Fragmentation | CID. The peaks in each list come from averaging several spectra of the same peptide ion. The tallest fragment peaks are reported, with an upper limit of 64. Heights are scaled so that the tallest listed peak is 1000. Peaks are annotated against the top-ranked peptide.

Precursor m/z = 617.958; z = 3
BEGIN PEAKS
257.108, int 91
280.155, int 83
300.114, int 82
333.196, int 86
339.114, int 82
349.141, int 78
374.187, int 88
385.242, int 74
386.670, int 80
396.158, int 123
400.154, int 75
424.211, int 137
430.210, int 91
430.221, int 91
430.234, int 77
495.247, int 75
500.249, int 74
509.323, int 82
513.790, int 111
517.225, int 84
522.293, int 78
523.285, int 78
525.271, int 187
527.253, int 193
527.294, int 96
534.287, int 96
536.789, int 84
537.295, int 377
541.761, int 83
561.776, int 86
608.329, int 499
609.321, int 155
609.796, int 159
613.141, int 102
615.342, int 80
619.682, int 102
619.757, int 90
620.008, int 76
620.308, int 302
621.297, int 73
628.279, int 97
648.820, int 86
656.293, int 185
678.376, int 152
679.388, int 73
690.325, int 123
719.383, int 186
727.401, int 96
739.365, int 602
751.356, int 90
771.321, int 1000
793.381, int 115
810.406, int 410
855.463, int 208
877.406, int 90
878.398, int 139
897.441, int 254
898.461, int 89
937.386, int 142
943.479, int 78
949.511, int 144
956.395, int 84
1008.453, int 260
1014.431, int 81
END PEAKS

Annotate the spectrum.
424.211 [y3]; 537.295 [y4]; 608.329 [y5]; 739.365 [y6]; 810.406 [y7]; 897.441 [y8]; 527.253 [b4]; 656.293 [b5]; 771.321 [b6]; 793.381 [y7-NH3]; 396.158 [b3-H2O]; 937.386 [b8-H2O]; 300.114 [DPS internal]; 430.210 [MAIN internal]

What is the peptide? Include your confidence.
#1 HFELEDPSSAMAINYK 0.99